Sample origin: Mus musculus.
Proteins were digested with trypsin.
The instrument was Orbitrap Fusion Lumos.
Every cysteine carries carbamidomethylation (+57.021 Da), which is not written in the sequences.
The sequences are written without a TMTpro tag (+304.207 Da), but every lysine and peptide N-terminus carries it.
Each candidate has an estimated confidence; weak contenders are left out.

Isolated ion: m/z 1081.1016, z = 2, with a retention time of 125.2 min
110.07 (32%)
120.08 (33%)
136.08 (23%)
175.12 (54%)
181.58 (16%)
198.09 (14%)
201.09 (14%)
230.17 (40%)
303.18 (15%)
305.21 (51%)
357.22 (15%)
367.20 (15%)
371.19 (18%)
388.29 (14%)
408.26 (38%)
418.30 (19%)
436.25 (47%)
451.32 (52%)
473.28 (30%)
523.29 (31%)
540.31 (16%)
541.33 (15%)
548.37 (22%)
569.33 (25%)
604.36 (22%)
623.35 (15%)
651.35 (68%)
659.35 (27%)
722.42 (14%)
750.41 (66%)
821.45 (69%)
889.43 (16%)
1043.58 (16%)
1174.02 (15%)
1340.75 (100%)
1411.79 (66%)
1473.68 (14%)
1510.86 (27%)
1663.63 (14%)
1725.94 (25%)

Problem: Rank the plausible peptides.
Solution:
1. MSQVAPSLSALIGEAVGAR 0.99

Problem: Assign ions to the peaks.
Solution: y1 = 175.12, y3 = 303.18, y5 = 473.28, y7 = 659.35, y11 = 1043.58, y14 = 1340.75, y15 = 1411.79, y16 = 1510.86, y18 = 1725.94, b1 = 436.25, b2 = 523.29, b3 = 651.35, b4 = 750.41, b5 = 821.45, a1 = 408.26, a3 = 623.35, a4 = 722.42, int(EA) = 201.09, int(IGEA) = 371.19, int(PSLSAL) = 569.33, cleaved tag = 305.21

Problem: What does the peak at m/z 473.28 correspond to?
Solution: That's y5 at m/z 473.28, in other words the last 5 residues (AVGAR), charge 1+.

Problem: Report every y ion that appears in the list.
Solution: y1, y3, y5, y7, y11, y14, y15, y16 and y18.